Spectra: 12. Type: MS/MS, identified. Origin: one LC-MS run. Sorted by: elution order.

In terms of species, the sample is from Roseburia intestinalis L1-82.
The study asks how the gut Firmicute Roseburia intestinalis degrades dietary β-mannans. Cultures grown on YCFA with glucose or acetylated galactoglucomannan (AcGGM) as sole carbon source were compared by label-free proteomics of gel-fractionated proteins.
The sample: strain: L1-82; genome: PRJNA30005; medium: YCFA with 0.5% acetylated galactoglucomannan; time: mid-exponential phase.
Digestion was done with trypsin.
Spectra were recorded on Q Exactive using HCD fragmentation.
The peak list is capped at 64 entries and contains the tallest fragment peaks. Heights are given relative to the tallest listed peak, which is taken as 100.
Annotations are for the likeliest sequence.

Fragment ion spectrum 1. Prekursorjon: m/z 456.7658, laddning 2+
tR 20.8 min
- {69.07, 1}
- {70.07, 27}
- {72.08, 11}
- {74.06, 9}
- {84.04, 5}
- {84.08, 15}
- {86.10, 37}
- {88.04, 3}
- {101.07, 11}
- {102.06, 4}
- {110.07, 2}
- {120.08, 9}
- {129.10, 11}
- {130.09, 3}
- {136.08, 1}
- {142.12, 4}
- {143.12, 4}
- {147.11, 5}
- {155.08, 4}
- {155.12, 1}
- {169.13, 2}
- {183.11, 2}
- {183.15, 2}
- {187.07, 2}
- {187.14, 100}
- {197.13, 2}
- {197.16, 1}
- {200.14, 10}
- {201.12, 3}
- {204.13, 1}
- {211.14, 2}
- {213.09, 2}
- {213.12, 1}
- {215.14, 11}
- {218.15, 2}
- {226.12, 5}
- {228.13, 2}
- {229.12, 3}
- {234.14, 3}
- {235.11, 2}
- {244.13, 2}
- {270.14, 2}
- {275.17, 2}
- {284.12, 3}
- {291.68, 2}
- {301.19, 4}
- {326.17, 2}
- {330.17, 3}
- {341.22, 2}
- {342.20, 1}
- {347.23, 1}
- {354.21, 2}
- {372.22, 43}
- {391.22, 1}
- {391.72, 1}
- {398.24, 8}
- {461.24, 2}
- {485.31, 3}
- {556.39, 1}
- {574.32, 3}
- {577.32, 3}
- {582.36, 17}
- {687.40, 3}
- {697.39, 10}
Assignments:
147.11 y(1) +K
218.15 y(2) +A
275.17 y(3) +G
372.22 y(4) +P
485.31 y(5) +L
582.36 y(6) +P
291.68 y(6)++
697.39 y(7) +D
215.14 b(2) +TI
330.17 b(3) +D
129.10 y(1)-H2O
130.09 y(1)-NH3
200.14 y(2)-H2O
201.12 y(2)-NH3
354.21 y(4)-H2O
197.13 b(2)-H2O
74.06 a(1)
187.14 a(2)
155.08 internal PG
183.15 internal PL-CO
211.14 internal PL
213.09 internal DP
226.12 internal PGA
229.12 internal ID
326.17 internal IDP
70.07 immonium P
84.08 immonium K-NH3
86.10 immonium L/I
88.04 immonium D
Peptide matches:
- TIDPLPGAK as its M+1 isotope - secure, 99%
Modifications: none
Elemental formula: C41H70N10O13
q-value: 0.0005

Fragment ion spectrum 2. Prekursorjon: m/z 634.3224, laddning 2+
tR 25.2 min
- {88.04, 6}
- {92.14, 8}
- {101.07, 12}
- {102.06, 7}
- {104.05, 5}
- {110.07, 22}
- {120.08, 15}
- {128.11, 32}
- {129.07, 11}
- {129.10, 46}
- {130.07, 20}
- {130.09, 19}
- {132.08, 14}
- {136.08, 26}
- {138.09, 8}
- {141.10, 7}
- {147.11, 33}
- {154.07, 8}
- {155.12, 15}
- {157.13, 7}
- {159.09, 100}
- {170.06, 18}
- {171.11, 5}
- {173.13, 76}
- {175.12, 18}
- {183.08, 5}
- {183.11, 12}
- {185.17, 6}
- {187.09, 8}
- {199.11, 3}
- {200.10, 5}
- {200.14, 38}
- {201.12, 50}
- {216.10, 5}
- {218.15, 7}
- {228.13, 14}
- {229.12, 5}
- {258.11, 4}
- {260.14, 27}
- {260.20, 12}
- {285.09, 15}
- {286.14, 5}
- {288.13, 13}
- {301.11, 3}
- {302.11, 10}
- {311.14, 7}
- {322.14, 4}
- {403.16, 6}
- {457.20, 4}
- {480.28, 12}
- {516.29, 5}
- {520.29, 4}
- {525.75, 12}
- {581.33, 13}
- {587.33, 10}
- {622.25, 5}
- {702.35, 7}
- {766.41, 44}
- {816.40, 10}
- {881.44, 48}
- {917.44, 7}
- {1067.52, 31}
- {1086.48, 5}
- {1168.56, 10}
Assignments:
147.11 y(1) +K
260.20 y(2) +I
480.28 y(4) +GY
581.33 y(5) +T
766.41 y(7) +GQ
881.44 y(8) +N(deam)
1067.52 y(9) +W
1168.56 y(10) +T
201.12 b(2) +VT
129.10 y(1)-H2O
130.09 y(1)-NH3
525.75 y(9)-NH3++
183.11 b(2)-H2O
173.13 a(2)
260.14 internal TW-CO
288.13 internal TW
301.11 internal N(deam)GQ
302.11 internal WN(deam)
322.14 internal TGY
403.16 internal TWN(deam)
101.07 immonium Q
136.08 immonium Y
159.09 immonium W
Peptide matches:
- VTWN(deam)GQTGYIK - secure, 99%
Modifications: deamidation on N4
Elemental formula: C58H86N14O18
Precursor mass error: +4.6 ppm
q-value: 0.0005

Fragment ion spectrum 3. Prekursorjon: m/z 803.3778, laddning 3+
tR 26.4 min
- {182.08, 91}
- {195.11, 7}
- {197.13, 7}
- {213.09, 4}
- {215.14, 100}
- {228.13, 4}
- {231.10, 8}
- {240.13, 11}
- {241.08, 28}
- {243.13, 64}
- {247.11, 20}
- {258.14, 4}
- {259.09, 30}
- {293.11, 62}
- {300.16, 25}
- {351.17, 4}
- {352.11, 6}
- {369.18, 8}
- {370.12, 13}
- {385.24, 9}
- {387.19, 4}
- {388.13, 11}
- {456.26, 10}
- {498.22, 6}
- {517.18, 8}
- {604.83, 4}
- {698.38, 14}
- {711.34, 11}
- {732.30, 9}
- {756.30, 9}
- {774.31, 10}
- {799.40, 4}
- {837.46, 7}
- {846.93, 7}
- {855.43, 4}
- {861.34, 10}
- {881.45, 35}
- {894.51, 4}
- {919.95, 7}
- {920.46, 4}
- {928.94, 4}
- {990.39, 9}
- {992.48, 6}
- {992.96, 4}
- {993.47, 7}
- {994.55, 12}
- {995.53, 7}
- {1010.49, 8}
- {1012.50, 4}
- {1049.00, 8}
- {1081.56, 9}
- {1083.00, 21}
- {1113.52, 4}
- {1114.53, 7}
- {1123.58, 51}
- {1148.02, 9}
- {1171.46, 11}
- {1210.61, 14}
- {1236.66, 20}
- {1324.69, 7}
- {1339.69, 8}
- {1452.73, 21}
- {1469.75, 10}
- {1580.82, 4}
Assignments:
182.08 y(1) +Y
1171.46 y(9)
1083.00 y(18)++
243.13 b(2) +IE
300.16 b(3) +G
698.38 b(6) +LER
894.51 b(8) +PV
1123.58 b(10) +ND
1236.66 b(11) +I
1452.73 b(13) +SE
1580.82 b(14) +K
1049.00 b(18)++
1113.52 b(19)++ +E
293.11 y(2)-H2O
215.14 a(2)
197.13 internal PV
231.10 internal EE-CO
240.13 internal EK-H2O
241.08 internal EE-H2O
258.14 internal EK
259.09 internal EE
369.18 internal EKE-H2O
370.12 internal EEE-H2O
387.19 internal EKE
388.13 internal EEE
456.26 internal GLER
517.18 internal EEEE
Peptide matches:
- IEGLERPVNDISEKEEEEEY as its M+1 isotope - secure, 99%
Modifications: none
Elemental formula: C102H159N25O42
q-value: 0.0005

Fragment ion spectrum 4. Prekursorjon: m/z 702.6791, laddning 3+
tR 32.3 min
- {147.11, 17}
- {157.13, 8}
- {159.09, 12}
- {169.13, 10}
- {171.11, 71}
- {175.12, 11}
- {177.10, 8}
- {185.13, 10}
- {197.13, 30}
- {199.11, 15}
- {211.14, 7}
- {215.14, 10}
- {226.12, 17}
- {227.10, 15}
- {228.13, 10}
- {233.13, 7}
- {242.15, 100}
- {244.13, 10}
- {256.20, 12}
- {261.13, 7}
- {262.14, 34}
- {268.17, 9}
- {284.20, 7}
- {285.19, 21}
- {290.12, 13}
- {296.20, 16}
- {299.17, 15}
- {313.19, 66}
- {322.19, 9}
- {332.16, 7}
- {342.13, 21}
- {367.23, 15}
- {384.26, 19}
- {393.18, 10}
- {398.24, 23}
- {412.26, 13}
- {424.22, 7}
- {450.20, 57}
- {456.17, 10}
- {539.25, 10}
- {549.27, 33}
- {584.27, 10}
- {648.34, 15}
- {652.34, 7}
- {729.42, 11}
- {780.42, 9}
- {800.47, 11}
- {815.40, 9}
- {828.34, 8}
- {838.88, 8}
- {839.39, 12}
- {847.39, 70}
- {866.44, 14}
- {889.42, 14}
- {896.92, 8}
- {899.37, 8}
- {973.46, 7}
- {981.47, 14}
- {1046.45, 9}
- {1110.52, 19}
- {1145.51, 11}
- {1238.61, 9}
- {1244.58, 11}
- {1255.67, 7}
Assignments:
147.11 y(1) +K
262.14 y(2) +D
393.18 y(3) +M
450.20 y(4) +G
549.27 y(5) +V
648.34 y(6) +V
866.44 y(8) +AF
981.47 y(9) +D
1110.52 y(10) +E
1238.61 y(11) +K
847.39 y(15)++
896.92 y(16)++ +V
171.11 b(2) +GL
242.15 b(3) +A
313.19 b(4) +A
412.26 b(5) +V
244.13 y(2)-H2O
838.88 y(15)-NH3++
285.19 a(4)
384.26 a(5)
157.13 internal LA-CO
169.13 internal VP-CO
185.13 internal LA
197.13 internal VP
199.11 internal PE-CO
227.10 internal PE
268.17 internal AVP
342.13 internal PED
456.17 internal PEDN
584.27 internal PEDNK
839.39 y(15)-NH3++ isotope
Peptide matches:
- GLAAVPEDNKEDAFVVGMDK as its M+1 isotope - secure, 99%
Modifications: none
Elemental formula: C91H145N23O32S
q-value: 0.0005

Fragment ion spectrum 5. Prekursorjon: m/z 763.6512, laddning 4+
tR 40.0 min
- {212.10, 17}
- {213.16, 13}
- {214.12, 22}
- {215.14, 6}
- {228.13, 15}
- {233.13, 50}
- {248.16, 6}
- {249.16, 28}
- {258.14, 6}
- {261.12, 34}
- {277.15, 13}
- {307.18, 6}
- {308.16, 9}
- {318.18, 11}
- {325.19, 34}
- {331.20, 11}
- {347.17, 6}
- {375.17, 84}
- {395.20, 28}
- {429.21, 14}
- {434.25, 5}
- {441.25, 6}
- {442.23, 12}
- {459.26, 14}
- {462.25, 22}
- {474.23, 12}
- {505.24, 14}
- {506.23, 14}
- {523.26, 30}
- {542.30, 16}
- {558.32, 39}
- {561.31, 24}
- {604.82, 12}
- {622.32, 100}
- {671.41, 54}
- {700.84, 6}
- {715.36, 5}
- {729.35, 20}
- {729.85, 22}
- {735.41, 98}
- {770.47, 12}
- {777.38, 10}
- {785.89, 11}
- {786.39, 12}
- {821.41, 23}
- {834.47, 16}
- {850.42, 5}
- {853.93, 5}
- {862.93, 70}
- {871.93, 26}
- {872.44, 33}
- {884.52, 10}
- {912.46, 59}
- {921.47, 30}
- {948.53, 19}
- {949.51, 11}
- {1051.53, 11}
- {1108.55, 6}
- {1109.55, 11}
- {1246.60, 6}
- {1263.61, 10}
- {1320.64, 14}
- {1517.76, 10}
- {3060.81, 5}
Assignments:
248.16 y(2) +TK
395.20 y(3) +M(ox)
523.26 y(4) +Q
622.32 y(5) +V
735.41 y(6) +I
834.47 y(7) +V
604.82 y(10)++ +PYN
212.10 b(2) +NP
325.19 b(3) +I
462.25 b(4) +H
561.31 b(5) +V
777.38 b(7) +TD
1320.64 b(13)
729.35 b(14)++ +H
785.89 b(15)++ +I
821.41 b(16)++ +A
871.93 b(17)++ +T
921.47 b(18)++ +V
1051.53 b(20)++ +PY
1108.55 b(21)++ +N
331.20 y(3)-CH4SO
459.26 y(4)-CH4SO
505.24 y(4)-H2O
506.23 y(4)-NH3
558.32 y(5)-CH4SO
671.41 y(6)-CH4SO
770.47 y(7)-CH4SO
884.52 y(8)-CH4SO
307.18 b(3)-H2O
308.16 b(3)-NH3
862.93 b(17)-H2O++
912.46 b(18)-H2O++
434.25 a(4)
213.16 internal VI
214.12 internal NV
228.13 internal VQ
233.13 internal PY-CO
261.12 internal PY
375.17 internal PYN
474.23 internal VPYN
729.85 b(14)++ isotope
786.39 b(15)++ isotope
872.44 b(17)++ isotope
Peptide matches:
- NPIHVTDC(cam)ALAGAHIATVPYNVIVQM(ox)TK as its M+2 isotope - secure, 99%
Modifications: carbamidomethylation on C8 and oxidation on M26
Elemental formula: C134H217N37O40S2
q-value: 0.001

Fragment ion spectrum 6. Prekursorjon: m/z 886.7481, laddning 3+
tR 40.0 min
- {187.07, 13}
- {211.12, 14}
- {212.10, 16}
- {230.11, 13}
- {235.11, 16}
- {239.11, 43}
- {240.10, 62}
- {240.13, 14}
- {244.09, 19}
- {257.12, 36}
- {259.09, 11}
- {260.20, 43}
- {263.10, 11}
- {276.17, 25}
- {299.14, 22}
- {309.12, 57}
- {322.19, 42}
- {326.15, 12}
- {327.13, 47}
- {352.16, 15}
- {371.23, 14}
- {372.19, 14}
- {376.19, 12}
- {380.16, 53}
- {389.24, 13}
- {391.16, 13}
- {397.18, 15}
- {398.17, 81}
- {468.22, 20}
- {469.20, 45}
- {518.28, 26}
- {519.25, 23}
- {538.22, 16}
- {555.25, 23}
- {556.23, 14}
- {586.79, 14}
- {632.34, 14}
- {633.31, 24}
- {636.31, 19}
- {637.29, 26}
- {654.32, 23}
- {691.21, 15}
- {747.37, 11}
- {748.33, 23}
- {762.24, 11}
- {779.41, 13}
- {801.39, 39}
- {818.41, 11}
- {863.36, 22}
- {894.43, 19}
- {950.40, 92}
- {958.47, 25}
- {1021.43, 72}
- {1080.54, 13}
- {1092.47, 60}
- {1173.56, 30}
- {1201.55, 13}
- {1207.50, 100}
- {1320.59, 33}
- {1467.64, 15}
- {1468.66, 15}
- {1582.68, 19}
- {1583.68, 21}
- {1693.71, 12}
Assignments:
260.20 y(2) +IK
389.24 y(3) +E
518.28 y(4) +E
633.31 y(5) +D
748.33 y(6) +D
863.36 y(7) +D
950.40 y(8) +S
1021.43 y(9) +A
1092.47 y(10) +A
1207.50 y(11) +D
1320.59 y(12) +L
1467.64 y(13) +F
1582.68 y(14) +D
257.12 b(2) +QQ
371.23 y(3)-H2O
538.22 y(10)-NH3++
1693.71 y(15)-NH3
239.11 b(2)-H2O
240.10 b(2)-NH3
326.15 b(3)-H2O
327.13 b(3)-NH3
397.18 b(4)-H2O
398.17 b(4)-NH3
468.22 b(5)-H2O
469.20 b(5)-NH3
555.25 b(6)-H2O
556.23 b(6)-NH3
654.32 b(7)-H2O
801.39 b(8)-H2O
1173.56 b(11)-NH3
586.79 b(11)-H2O++
187.07 internal DA
212.10 internal SAA-H2O
230.11 internal SAA
235.11 internal DF-CO
244.09 internal QD
259.09 internal EE
263.10 internal DF
276.17 internal FK
372.19 internal KQD
376.19 internal DFL
391.16 internal QDF
519.25 internal FKQD
1468.66 y(13) isotope
1583.68 y(14) isotope
Peptide matches:
- QQSAASVFKQDFLDAASDDDEEIK as its M+1 isotope - probable, 95%
Modifications: none
Elemental formula: C113H173N29O45
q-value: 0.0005

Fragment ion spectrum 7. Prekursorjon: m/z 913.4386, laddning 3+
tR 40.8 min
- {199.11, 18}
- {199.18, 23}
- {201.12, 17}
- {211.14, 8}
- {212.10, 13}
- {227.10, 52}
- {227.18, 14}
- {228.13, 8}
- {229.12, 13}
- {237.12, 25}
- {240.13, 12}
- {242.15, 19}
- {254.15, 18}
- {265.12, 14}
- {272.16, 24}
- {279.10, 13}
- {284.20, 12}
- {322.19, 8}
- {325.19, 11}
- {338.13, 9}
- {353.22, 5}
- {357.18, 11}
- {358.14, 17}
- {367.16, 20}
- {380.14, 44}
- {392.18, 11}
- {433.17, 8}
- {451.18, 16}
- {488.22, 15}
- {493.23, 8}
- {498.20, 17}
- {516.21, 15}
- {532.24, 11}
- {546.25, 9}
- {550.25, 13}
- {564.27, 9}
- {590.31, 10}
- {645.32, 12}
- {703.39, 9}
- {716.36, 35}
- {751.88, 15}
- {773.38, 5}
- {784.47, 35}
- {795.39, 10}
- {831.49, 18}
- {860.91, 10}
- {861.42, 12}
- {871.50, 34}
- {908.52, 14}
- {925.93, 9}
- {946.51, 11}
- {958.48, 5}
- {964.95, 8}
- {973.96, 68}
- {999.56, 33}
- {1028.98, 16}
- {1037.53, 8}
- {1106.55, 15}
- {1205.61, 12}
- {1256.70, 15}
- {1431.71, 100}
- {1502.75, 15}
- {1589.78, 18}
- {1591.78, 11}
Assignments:
590.31 y(5)
703.39 y(6) +L
831.49 y(7) +K
946.51 y(8) +D
1106.55 y(9) +C(cam)
1205.61 y(10) +V
1431.71 y(12) +PE
716.36 y(12)++
1502.75 y(13) +A
751.88 y(13)++
1589.78 y(14) +S
795.39 y(14)++
860.91 y(15)++ +M
973.96 y(17)++ +PE
272.16 b(3) +VAT
550.25 b(5) +YD
964.95 y(17)-H2O++
1028.98 y(18)-H2O++
254.15 b(3)-H2O
532.24 b(5)-H2O
645.32 b(6)-H2O
773.38 b(7)-H2O
199.11 internal PE-CO
201.12 internal DL-CO
227.10 internal PE
229.12 internal DL
237.12 internal TY-CO
242.15 internal LQ
265.12 internal TY
279.10 internal YD
357.18 internal DLQ
358.14 internal PEM
380.14 internal TYD
392.18 internal YDL
451.18 internal ATYD
493.23 internal TYDL
516.21 internal PEMSA
861.42 y(15)++ isotope
Peptide matches:
- VATYDLQPEMSAPEVC(cam)DKLC(cam)AAIR as its M+1 isotope - probable, 95%
Modifications: carbamidomethylation on C16 and carbamidomethylation on C20
Elemental formula: C116H189N31O39S3
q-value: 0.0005

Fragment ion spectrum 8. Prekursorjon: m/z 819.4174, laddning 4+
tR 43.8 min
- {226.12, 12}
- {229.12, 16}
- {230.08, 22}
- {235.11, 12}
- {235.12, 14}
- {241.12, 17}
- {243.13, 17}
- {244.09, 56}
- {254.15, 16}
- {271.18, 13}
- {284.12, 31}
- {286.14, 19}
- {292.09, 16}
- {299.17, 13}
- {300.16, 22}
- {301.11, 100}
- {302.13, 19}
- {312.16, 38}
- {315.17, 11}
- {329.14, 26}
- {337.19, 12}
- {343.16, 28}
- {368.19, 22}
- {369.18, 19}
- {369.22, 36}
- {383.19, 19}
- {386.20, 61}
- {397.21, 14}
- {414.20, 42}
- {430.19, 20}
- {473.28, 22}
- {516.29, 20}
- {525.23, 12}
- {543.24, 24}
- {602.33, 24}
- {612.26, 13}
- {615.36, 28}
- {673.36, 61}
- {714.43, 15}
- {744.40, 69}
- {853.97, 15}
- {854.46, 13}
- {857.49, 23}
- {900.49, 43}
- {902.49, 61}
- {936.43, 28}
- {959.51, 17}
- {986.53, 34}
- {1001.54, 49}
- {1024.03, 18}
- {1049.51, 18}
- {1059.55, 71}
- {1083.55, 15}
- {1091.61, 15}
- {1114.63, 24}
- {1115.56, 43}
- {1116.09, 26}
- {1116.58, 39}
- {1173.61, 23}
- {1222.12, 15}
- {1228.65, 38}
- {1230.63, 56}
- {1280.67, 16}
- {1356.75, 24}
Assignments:
473.28 y(4)
602.33 y(5) +E
673.36 y(6) +A
337.19 y(6)++
744.40 y(7) +A
857.49 y(8) +L
986.53 y(9) +E
1115.56 y(10) +E
1228.65 y(11) +I
1356.75 y(12) +K
902.49 y(16)++
959.51 y(17)++ +N
1024.03 y(18)++ +E
1059.55 y(19)++ +A
1116.09 y(20)++ +I
1173.61 y(21)++ +D
1230.63 y(22)++ +N
244.09 b(3) +DGA
301.11 b(4) +G
414.20 b(5) +L
543.24 b(6) +E
1222.12 y(22)-NH3++
525.23 b(6)-H2O
386.20 a(5)
229.12 internal DI
230.08 internal ND
235.12 internal PH
243.13 internal LE
284.12 internal EAT-H2O
299.17 internal QVA
300.16 internal GLE
302.13 internal EAT
315.17 internal TVN
329.14 internal VND
343.16 internal NDI
430.19 internal TVND
Peptide matches:
- DGAGLEATVNDIAENPHNVKIEELAAEQVAR as its M+1 isotope - secure, 98%
Modifications: none
Elemental formula: C138H225N41O51
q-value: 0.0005

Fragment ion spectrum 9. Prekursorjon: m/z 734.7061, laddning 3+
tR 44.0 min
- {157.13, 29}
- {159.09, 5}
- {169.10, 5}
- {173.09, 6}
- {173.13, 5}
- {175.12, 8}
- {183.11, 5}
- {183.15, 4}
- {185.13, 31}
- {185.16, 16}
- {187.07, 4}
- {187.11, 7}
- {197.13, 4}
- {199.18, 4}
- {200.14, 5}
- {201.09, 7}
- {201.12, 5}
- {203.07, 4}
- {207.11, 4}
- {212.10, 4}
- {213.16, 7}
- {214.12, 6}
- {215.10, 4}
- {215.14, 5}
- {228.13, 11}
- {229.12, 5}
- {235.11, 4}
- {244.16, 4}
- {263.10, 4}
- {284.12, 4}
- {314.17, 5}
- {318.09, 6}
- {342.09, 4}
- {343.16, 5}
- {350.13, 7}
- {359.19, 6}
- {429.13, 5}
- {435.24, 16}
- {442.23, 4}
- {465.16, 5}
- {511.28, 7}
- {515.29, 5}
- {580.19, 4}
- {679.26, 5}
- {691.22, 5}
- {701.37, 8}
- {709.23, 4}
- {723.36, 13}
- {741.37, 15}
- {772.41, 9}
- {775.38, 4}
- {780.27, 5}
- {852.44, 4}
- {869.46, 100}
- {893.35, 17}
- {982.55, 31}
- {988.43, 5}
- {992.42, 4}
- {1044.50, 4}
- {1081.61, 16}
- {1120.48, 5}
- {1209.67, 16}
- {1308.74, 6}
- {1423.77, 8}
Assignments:
359.19 y(3) +PDK
515.29 y(4) +R
701.37 y(5) +W
772.41 y(6) +A
869.46 y(7) +P
435.24 y(7)++
982.55 y(8) +L
1081.61 y(9) +V
1209.67 y(10) +Q
1308.74 y(11) +V
1423.77 y(12) +D
1044.50 y(18)++
185.13 b(2) +IA
314.17 b(3) +E
893.35 b(8)
992.42 b(9) +V
1120.48 b(10) +Q
852.44 y(7)-NH3
157.13 a(2)
169.10 internal PA
173.09 internal AE-CO
185.16 internal VL-CO
187.11 internal DV-CO
200.14 internal VQ-CO
201.09 internal AE
203.07 internal DS
207.11 internal SF-CO
213.16 internal VL
215.10 internal DV
228.13 internal VQ
235.11 internal SF
263.10 internal FD
318.09 internal DDS
343.16 internal DVQ
350.13 internal DSF
442.23 internal DVQV
465.16 internal DDSF
511.28 internal PAWR
723.36 internal PAWRPD
159.09 immonium W
Peptide matches:
- IAEDDSFDVQVLPAWRPDK as its M+1 isotope - secure, 99%
Modifications: none
Elemental formula: C99H149N25O32
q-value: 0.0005

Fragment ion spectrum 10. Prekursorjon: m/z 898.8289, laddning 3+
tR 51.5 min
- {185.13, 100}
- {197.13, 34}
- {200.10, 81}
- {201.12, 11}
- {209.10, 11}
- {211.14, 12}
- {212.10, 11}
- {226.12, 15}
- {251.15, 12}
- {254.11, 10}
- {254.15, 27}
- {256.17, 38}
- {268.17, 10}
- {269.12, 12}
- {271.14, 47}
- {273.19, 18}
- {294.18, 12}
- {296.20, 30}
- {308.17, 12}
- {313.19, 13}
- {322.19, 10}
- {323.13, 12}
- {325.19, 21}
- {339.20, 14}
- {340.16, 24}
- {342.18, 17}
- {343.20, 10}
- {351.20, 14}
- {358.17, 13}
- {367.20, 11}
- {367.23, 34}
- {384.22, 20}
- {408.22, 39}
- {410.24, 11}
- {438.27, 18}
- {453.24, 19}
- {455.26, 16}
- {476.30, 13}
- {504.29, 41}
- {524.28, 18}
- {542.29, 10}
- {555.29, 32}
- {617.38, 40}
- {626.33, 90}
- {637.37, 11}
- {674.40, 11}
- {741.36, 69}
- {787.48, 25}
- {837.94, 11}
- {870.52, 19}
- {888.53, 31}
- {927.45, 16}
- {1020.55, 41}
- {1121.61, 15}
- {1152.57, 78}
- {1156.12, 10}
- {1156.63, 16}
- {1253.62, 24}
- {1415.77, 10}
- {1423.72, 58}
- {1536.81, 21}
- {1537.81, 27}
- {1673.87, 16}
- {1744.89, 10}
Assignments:
294.18 y(2) +FK
351.20 y(3) +G
408.22 y(4) +G
555.29 y(5) +F
626.33 y(6) +A
741.36 y(7) +N(deam)
927.45 y(9) +SV
1152.57 y(11) +PQ
1253.62 y(12) +T
1423.72 y(14) +GL
1536.81 y(15) +L
1673.87 y(16) +H
1744.89 y(17) +A
1020.55 y(20)++ +PVV
1156.12 y(23)++ +ASI
185.13 b(2) +AI
256.17 b(3) +A
384.22 b(4) +Q
455.26 b(5) +A
542.29 b(6) +S
367.20 b(4)-NH3
524.28 b(6)-H2O
637.37 b(7)-H2O
197.13 internal PV
200.10 internal AQ
201.12 internal SI
209.10 internal AH
211.14 internal IP
226.12 internal PQ
251.15 internal HL
271.14 internal AQA
296.20 internal PVV
308.17 internal VAH
313.19 internal IAQ
322.19 internal AHL
358.17 internal AQAS
367.23 internal PVVA
504.29 internal PVVAH
617.38 internal PVVAHL
1156.63 y(23)++ isotope
1537.81 y(15) isotope
Peptide matches:
- AIAQASIPVVAHLGLTPQSVN(deam)AFGGFK - secure, 99%
Modifications: deamidation on N21
Elemental formula: C124H196N32O35
Precursor mass error: +4.0 ppm
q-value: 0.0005

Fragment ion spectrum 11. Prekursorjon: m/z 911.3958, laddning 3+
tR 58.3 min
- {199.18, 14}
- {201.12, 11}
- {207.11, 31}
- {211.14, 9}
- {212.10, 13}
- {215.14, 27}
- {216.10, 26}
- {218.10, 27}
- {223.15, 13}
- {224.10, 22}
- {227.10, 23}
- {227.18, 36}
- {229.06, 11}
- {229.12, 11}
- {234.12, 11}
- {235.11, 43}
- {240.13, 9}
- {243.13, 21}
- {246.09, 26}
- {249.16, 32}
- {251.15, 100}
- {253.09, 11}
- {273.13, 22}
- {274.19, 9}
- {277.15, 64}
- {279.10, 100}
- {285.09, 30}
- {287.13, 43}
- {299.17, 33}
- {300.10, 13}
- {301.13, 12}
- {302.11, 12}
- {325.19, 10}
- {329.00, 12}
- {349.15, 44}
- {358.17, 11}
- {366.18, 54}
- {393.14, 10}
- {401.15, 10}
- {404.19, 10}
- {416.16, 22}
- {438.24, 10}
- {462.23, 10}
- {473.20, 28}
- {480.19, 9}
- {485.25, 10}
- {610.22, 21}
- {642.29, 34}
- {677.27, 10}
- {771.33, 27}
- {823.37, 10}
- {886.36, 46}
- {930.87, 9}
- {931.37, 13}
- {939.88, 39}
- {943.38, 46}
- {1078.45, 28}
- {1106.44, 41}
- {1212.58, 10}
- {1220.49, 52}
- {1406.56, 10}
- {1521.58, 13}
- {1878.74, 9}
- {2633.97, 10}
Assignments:
279.10 y(2) +ME
393.14 y(3) +N
251.15 b(2) +LH
366.18 b(3) +D
642.29 b(5) +FE
771.33 b(6) +E
886.36 b(7) +D
943.38 b(8) +G
1106.44 b(9) +Y
1220.49 b(10) +N
1406.56 b(11) +W
1521.58 b(12) +D
1878.74 b(16)
939.88 b(16)++
610.22 y(5)-NH3
930.87 b(16)-H2O++
931.37 b(16)-NH3++
223.15 a(2)
1078.45 a(9)
199.18 internal IL-CO
207.11 internal YA-CO
216.10 internal TN
218.10 internal NM-CO
227.18 internal IL
235.11 internal YA
246.09 internal NM
249.16 internal LY-CO
253.09 internal HD
273.13 internal NW-CO
277.15 internal LY
287.13 internal ATN
299.17 internal NAI
301.13 internal NW
302.11 internal WD
349.15 internal YAN
358.17 internal ATNA
416.16 internal NWD
462.23 internal LYAN
480.19 internal YANM
Peptide matches:
- LHDFEEDGYNWDATNAILYANME as its M+1 isotope - secure, 98%
Modifications: none
Elemental formula: C121H167N29O42S
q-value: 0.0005

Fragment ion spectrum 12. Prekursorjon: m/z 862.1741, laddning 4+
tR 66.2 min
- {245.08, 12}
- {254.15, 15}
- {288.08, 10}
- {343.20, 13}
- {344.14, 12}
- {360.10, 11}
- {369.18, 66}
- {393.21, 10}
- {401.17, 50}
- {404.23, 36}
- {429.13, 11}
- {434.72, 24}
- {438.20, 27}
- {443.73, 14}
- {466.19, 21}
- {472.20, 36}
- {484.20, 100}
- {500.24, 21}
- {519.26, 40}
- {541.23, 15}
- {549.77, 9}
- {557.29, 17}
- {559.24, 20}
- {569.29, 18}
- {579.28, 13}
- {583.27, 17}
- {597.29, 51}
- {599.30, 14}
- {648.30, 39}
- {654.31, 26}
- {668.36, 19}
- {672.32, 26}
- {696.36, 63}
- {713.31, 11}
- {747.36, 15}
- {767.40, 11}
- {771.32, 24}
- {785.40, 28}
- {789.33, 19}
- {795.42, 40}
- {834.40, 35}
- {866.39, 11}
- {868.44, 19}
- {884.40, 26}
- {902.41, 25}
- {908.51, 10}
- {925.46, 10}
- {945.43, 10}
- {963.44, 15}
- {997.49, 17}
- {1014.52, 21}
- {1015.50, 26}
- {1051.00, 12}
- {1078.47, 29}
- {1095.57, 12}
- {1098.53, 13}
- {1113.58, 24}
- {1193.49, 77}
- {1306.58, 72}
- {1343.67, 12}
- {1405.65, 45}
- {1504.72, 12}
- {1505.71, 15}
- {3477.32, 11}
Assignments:
404.23 y(3) +WAK
519.26 y(4) +D
648.30 y(5) +E
747.36 y(6) +V
834.40 y(7) +S
963.44 y(8) +E
1078.47 y(9) +D
1193.49 y(10) +D
1306.58 y(11) +I
1405.65 y(12) +V
1504.72 y(13) +V
1051.00 y(19)++
789.33 b(8)
902.41 b(9) +I
1015.50 b(10) +L
1343.67 b(13) +TQV
945.43 y(8)-H2O
771.32 b(8)-H2O
884.40 b(9)-H2O
997.49 b(10)-H2O
1098.53 b(11)-H2O
254.15 internal PVG
288.08 internal GDD
343.20 internal LTQ
344.14 internal DDL
360.10 internal DDE
369.18 internal PVGD
401.17 internal PSTD
472.20 internal PSTDA
484.20 internal PVGDD
559.24 internal PSTDAS
597.29 internal PVGDDL
1505.71 y(13) isotope
Peptide matches:
- TEPSTDASILTQVPVGDDLVVIDDESVEDWAK as its M+2 isotope - probable, 90%
Modifications: none
Elemental formula: C149H235N35O58
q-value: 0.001